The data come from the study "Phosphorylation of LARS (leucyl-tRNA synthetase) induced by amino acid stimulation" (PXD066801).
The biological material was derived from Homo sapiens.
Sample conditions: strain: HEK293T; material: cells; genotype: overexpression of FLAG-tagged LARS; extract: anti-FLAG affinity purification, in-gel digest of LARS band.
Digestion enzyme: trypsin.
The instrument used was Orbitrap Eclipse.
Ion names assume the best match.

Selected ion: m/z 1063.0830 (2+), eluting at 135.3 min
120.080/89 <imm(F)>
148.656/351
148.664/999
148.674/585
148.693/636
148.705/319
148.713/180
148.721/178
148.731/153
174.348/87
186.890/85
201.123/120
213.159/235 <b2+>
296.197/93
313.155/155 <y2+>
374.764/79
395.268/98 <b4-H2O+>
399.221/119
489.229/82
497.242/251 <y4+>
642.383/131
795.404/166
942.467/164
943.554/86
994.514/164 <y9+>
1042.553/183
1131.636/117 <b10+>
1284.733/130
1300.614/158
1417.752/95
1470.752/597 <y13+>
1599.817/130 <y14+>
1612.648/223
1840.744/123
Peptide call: LVLSLEPLEHPLISSPSFF
Match confidence: fairly confident
Elemental formula: C102H157N21O28
Share of listed intensity explained: 25%
Backbone bonds with an ion: 6 of 18
Taxon: Homo sapiens
Neutral mass: 2124.151 Da
Cleavage: one end was not made by the enzyme
Residues the ladder does not order: L1-V2, L3-L5, P7-H10, P11-S15, P16-S17